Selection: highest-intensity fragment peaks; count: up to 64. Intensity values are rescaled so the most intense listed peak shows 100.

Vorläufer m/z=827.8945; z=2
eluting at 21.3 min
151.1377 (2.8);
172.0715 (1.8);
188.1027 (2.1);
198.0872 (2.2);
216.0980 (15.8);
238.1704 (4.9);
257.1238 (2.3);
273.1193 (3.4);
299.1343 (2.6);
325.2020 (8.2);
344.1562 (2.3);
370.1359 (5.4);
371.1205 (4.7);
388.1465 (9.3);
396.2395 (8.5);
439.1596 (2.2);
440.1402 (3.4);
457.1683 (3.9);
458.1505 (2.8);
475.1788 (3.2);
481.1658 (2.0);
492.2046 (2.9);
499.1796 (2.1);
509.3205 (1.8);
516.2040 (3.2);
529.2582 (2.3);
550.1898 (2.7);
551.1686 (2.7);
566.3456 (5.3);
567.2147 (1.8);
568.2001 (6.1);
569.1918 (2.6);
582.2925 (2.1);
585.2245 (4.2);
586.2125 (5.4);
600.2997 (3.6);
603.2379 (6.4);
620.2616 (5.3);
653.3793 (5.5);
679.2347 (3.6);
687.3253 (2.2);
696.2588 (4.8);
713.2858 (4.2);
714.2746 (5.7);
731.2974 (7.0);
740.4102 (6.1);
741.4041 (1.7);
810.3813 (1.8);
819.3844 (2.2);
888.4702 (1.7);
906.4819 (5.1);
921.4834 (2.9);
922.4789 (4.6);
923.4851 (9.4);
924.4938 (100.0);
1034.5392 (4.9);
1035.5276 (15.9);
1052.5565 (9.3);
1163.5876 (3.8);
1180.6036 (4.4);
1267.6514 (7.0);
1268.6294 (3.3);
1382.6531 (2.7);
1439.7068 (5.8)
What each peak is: y1 151.1377 | int. NG 172.0715 | a2 188.1027 | b2-H2O 198.0872 | b2 216.0980 | y2 238.1704 | int. QQ 257.1238 | b3 273.1193 | y3 325.2020 | int. SQQ 344.1562 | b4-H2O 370.1359 | b4-NH3 371.1205 | b4 388.1465 | y4 396.2395 | b5-H2O 457.1683 | b5-NH3 458.1505 | b5 475.1788 | y5 509.3205 | int. PSSSGL 529.2582 | y6 566.3456 | y12-NH3^2+ 582.2925 | b6-H2O 585.2245 | b6-NH3 586.2125 | b6 603.2379 | y7 653.3793 | b7-H2O 713.2858 | b7-NH3 714.2746 | b7 731.2974 | y8 740.4102 | parent-NH3^2+ 819.3844 | y10-H2O 906.4819 | y10 924.4938 | y11-H2O 1034.5392 | y11-NH3 1035.5276 | y11 1052.5565 | y12-NH3 1163.5876 | y12 1180.6036 | y13 1267.6514
Peptide candidates:
1. TNGDSQQPSSSGLASSK(+4.03) (99%)
Mods: a SILAC label on K17 | Elemental formula: C64H103[2H]4N21O30 | Theoretical neutral mass: 1653.7744 Da | Precursor error: +0.0 ppm | Matched intensity: 77% | From protein: Nuclear pore complex protein Nup50 (NUP50, Q9UKX7) | Observed mass: 1653.774 Da | Order not shown by the fragments: T1-N2, P8-S9

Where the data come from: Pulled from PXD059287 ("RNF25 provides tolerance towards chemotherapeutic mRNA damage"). This one is from Homo sapiens. Sample conditions: strain: HAP1; material: cells; dose: 5 µM; time: 4 hours; extract: diGly (ubiquitin remnant) peptide enrichment. The enzyme used for digestion was trypsin. Fragment spectra were generated by HCD and measured on Q Exactive Plus.